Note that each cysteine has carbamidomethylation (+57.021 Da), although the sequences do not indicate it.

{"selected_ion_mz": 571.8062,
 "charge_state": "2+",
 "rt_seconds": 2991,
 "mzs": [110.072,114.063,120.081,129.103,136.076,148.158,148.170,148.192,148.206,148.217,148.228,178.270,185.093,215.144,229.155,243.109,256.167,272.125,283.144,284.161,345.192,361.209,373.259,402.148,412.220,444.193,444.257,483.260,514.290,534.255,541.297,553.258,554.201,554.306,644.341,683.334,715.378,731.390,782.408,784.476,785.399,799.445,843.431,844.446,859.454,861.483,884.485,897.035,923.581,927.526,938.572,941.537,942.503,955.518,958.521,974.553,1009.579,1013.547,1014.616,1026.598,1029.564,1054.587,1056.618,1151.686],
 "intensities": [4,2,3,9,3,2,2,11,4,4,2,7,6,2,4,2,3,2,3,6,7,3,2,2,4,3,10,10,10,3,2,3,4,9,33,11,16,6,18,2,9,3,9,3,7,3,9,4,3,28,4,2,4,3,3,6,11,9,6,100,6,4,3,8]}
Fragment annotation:
185.093,b2
256.167,a3
272.125,internal-AAE
284.161,b3
345.192,z3
361.209,y3
412.220,b4
444.257,z4
483.260,b5
644.341,z6
683.334,b7
715.378,z7
731.390,y7
782.408,b8
799.445,c8
843.431,z8
844.446,z8+H
859.454,y8
927.526,c9
942.503,z9
958.521,y9
1009.579,b10
1013.547,z10
1026.598,c10
1029.564,y10
Likeliest peptide: [+42.0106]-AAVQAAEVKVD (confident, 99%)
PTMs: acetylation on the N-terminus
Calculated monoisotopic mass: 1141.5979 Da
Error: -0.0 ppm
Intensity explained: 65%
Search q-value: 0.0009
Source protein: Lysine--tRNA ligase (KARS1, Q15046)
Protein positions: 2-12
Measured neutral mass: 1141.598 Da
Order not fixed by the main ion series: A6-E7

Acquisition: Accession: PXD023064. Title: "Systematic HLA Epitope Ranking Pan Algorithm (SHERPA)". Taxonomy: Homo sapiens. Peptides analyzed as is, no protease digest. The instrument in this experiment was Orbitrap Fusion Lumos; ions were fragmented by EThcD.